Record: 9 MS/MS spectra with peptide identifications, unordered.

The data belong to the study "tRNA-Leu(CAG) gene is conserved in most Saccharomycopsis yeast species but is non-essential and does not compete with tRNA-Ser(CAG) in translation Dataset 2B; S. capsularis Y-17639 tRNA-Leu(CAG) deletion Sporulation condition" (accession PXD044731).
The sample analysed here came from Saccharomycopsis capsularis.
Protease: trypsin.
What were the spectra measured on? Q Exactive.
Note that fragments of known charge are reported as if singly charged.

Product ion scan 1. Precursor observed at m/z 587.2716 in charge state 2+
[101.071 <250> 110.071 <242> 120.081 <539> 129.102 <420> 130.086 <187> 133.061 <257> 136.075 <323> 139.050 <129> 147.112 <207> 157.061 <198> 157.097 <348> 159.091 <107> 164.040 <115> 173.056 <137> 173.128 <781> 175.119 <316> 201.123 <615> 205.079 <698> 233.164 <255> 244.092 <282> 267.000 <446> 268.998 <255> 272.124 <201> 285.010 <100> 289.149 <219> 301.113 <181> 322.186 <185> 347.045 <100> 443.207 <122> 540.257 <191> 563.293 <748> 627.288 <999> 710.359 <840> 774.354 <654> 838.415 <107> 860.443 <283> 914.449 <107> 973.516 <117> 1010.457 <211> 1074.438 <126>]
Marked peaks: [(101.071, "imm Q"), (120.081, "imm F"), (129.102, "a2"), (157.097, "b2"), (175.119, "y1"), (272.124, "b3"), (301.113, "int. GDQ"), (322.186, "y2"), (540.257, "y4"), (563.293, "y5-64"), (627.288, "y5"), (710.359, "y6-64"), (774.354, "y6"), (838.415, "y7-64")]
Suggested sequence: VGDQFSAM[Oxidation]FR
Assignment confidence: firm, 99%
Modified residues: oxidation on M8 | Theoretical neutral mass: 1172.5284 Da | Precursor mass error: +0.2 ppm | Backbone bonds with an ion: 7 of 9

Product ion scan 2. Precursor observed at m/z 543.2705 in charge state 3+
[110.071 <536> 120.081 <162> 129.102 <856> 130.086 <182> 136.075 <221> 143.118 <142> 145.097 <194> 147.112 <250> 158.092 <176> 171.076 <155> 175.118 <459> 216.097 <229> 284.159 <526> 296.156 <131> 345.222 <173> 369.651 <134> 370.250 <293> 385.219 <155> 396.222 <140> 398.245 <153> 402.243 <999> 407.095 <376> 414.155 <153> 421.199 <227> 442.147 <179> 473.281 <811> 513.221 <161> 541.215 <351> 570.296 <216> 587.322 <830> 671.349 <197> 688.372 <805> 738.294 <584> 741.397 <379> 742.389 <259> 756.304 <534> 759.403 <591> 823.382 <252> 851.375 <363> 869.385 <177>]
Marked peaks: [(110.071, "imm H"), (158.092, "y1-17"), (175.118, "y1"), (216.097, "int. TN"), (345.222, "y3"), (369.651, "b8-18^2"), (385.219, "y4-17"), (402.243, "y4"), (414.155, "a4"), (442.147, "b4"), (473.281, "y5"), (513.221, "a5"), (541.215, "b5"), (570.296, "y6-17"), (587.322, "y6"), (671.349, "y7-17"), (688.372, "y7"), (738.294, "b8-18"), (741.397, "y8-18"), (756.304, "b8"), (759.403, "y8"), (851.375, "b9-18"), (869.385, "b9")]
Suggested sequence: GSC[Carbamidomethyl]HVGGTIATNAGGLR
Assignment confidence: firm, 99%
Modified residues: carbamidomethylation on C3 | Theoretical neutral mass: 1626.7896 Da | Precursor mass error: +0.0 ppm | Backbone bonds with an ion: 10 of 16

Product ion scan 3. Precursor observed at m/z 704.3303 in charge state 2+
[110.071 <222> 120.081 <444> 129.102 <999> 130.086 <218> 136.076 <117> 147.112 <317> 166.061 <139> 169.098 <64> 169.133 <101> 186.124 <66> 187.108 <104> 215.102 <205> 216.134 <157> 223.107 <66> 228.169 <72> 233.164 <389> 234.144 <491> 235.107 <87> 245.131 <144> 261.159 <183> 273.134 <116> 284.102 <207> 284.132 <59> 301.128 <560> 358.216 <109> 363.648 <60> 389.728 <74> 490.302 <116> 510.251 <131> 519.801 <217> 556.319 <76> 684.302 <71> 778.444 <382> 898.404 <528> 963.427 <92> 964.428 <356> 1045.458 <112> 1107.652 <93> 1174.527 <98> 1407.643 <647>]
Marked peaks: [(120.081, "imm F"), (129.102, "y1-18"), (130.086, "y1-17"), (136.076, "imm Y"), (147.112, "y1"), (216.134, "y2-18"), (234.144, "y2"), (284.132, "b3-17"), (510.251, "y4"), (684.302, "b6"), (898.404, "b8"), (1045.458, "b9"), (1174.527, "b10"), (1407.643, "precursor")]
Suggested sequence: SRGYGYVDFESK
Assignment confidence: good, 90%
Modified residues: none | Theoretical neutral mass: 1406.6466 Da | Precursor mass error: -0.4 ppm | Backbone bonds with an ion: 5 of 11

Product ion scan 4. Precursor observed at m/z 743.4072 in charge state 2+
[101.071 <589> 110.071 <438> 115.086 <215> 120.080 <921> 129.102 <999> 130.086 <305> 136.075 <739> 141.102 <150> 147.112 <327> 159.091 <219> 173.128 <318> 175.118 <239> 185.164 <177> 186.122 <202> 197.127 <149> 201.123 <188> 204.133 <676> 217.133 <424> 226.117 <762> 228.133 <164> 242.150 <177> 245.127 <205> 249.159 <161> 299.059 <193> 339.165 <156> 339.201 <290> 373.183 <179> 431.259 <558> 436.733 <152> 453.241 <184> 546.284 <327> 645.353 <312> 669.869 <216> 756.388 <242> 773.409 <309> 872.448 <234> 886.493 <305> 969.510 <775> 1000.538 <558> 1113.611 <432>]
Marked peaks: [(101.071, "imm Q"), (120.080, "imm F"), (129.102, "y1-18"), (130.086, "y1-17"), (147.112, "y1"), (186.122, "y2-18"), (204.133, "y2"), (217.133, "a2"), (226.117, "int. PQ"), (228.133, "int. LN"), (242.150, "int. QL"), (245.127, "b2"), (339.201, "int. PQL"), (373.183, "b3"), (431.259, "y5"), (453.241, "int. PQLN"), (546.284, "y6"), (645.353, "y7"), (669.869, "y13^2"), (756.388, "y8-17"), (773.409, "y8"), (886.493, "y9"), (1000.538, "y10"), (1113.611, "y11")]
Suggested sequence: FPQLNIQVDGGLGK
Assignment confidence: firm, 99%
Modified residues: none | Theoretical neutral mass: 1484.7987 Da | Precursor mass error: +0.8 ppm | Backbone bonds with an ion: 11 of 13

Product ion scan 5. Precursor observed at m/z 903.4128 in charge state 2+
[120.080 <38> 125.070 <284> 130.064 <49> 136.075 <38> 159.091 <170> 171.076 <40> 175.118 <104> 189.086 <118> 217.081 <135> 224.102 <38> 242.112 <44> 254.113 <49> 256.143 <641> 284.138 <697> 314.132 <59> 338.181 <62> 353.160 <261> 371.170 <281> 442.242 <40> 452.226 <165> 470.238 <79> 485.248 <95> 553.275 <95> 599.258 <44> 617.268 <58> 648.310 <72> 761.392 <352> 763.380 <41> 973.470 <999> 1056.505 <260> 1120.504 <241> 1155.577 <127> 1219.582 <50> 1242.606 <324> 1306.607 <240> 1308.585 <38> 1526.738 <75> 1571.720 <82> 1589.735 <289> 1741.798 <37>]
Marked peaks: [(120.080, "imm F"), (136.075, "imm Y"), (159.091, "imm W"), (175.118, "y1"), (189.086, "a2"), (217.081, "b2"), (256.143, "int. PW-28"), (284.138, "int. PW"), (314.132, "b3"), (338.181, "y2"), (353.160, "int. PWS-18"), (371.170, "int. PWS"), (470.238, "int. PWSV"), (485.248, "y3"), (617.268, "int. PWSVM[Oxidation]"), (648.310, "y4"), (761.392, "y5"), (973.470, "y7"), (1056.505, "y8-64"), (1120.504, "y8"), (1155.577, "y9-64"), (1219.582, "y9"), (1242.606, "y10-64"), (1306.607, "y10"), (1571.720, "y12-18"), (1589.735, "y12")]
Suggested sequence: SEPWSVM[Oxidation]PDLYFYR
Assignment confidence: firm, 99%
Modified residues: oxidation on M7 | Theoretical neutral mass: 1804.8131 Da | Precursor mass error: -1.1 ppm | Backbone bonds with an ion: 11 of 13

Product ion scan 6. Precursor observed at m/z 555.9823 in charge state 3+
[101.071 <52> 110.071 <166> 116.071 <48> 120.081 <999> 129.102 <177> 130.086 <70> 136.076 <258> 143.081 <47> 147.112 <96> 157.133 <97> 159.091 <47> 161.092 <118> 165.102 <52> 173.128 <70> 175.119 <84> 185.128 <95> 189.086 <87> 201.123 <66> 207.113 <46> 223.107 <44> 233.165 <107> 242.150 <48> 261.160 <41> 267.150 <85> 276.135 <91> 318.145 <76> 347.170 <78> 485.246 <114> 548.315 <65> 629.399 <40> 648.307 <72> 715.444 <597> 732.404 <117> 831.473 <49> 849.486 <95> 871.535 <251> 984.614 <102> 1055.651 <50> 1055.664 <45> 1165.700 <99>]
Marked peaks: [(101.071, "imm Q"), (120.081, "imm F"), (157.133, "int. AI-28"), (161.092, "a2"), (175.119, "y1"), (185.128, "int. AI"), (189.086, "b2"), (242.150, "int. AIG"), (276.135, "int. FQ"), (318.145, "b3-18"), (347.170, "int. FQA"), (715.444, "y6"), (871.535, "y8"), (984.614, "y9"), (1055.651, "y10"), (1165.700, "y11-18")]
Suggested sequence: TSFFQAIGVPTKITR
Assignment confidence: good, 90%
Modified residues: none | Theoretical neutral mass: 1664.9250 Da | Precursor mass error: +0.0 ppm | Backbone bonds with an ion: 6 of 14

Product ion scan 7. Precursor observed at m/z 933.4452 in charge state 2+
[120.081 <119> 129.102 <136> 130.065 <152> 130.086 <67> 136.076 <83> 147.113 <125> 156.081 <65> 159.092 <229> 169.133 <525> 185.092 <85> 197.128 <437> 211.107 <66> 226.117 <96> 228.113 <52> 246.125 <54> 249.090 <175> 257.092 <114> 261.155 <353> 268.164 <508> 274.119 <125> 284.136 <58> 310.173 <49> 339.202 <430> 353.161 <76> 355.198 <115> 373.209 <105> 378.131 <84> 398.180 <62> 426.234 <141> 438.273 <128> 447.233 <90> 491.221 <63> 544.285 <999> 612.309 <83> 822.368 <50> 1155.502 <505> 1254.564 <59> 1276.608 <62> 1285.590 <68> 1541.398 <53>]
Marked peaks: [(120.081, "imm F"), (129.102, "y1-18"), (130.086, "y1-17"), (136.076, "imm Y"), (147.113, "y1"), (159.092, "imm W"), (169.133, "int. PV-28"), (185.092, "int. SP"), (197.128, "int. PV"), (246.125, "a2"), (261.155, "y2"), (268.164, "int. PVA"), (274.119, "b2"), (284.136, "int. PW"), (339.202, "int. PVAA"), (353.161, "b3-18"), (355.198, "int. SPVA"), (398.180, "int. PWN"), (447.233, "y3"), (544.285, "y4"), (612.309, "b6"), (822.368, "y6"), (1155.502, "y9"), (1254.564, "y10")]
Suggested sequence: WSPVAAVGFEYDPWNK
Assignment confidence: firm, 99%
Modified residues: none | Theoretical neutral mass: 1864.8784 Da | Precursor mass error: -1.4 ppm | Backbone bonds with an ion: 8 of 15

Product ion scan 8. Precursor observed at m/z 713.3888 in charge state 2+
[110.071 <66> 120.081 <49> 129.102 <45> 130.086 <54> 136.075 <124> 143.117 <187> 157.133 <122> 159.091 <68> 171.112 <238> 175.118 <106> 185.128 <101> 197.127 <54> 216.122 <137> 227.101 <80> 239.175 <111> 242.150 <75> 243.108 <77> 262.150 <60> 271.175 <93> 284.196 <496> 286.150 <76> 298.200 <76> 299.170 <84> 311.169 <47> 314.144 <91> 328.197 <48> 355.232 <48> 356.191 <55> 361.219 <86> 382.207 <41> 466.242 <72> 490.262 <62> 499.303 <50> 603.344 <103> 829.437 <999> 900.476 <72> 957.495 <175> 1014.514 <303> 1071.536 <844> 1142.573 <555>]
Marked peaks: [(143.117, "a2"), (157.133, "int. IA-28"), (171.112, "b2"), (175.118, "y1"), (185.128, "int. IA"), (227.101, "int. PE"), (242.150, "int. IAG"), (243.108, "int. AGGG"), (262.150, "y2"), (284.196, "b3"), (299.170, "int. IAGG"), (355.232, "b4"), (361.219, "y3"), (490.262, "y4"), (603.344, "y5"), (829.437, "y7"), (900.476, "y8"), (957.495, "y9"), (1014.514, "y10"), (1071.536, "y11"), (1142.573, "y12")]
Suggested sequence: GLIAGGGAPEIEVSR
Assignment confidence: firm, 99%
Modified residues: none | Theoretical neutral mass: 1424.7623 Da | Precursor mass error: +0.5 ppm | Backbone bonds with an ion: 12 of 14

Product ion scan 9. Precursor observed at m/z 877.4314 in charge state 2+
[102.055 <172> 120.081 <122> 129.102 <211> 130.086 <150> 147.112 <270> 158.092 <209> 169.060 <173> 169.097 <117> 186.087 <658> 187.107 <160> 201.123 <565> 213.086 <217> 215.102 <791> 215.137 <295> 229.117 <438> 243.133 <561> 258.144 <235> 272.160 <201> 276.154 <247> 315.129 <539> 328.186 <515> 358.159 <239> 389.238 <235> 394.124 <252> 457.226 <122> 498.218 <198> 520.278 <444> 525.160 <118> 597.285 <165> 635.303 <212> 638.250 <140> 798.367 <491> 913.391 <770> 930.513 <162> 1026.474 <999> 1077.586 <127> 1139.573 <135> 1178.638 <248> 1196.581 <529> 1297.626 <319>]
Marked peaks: [(102.055, "imm E"), (129.102, "y1-18"), (130.086, "y1-17"), (147.112, "y1"), (187.107, "a2"), (201.123, "int. DL-28"), (215.102, "b2"), (215.137, "int. LE-28"), (229.117, "int. DL"), (243.133, "int. LE"), (258.144, "y2-18"), (272.160, "int. TGI"), (276.154, "y2"), (328.186, "b3"), (358.159, "int. DLE"), (389.238, "y3"), (394.124, "int. DYD"), (457.226, "b4"), (520.278, "y4"), (525.160, "int. DYDM"), (597.285, "b6-18"), (635.303, "y5"), (798.367, "y6"), (913.391, "y7"), (1026.474, "y8"), (1196.581, "y10"), (1297.626, "y11")]
Suggested sequence: VDLETGIIDYDMLEK
Assignment confidence: firm, 99%
Modified residues: none | Theoretical neutral mass: 1752.8492 Da | Precursor mass error: -0.5 ppm | Backbone bonds with an ion: 12 of 14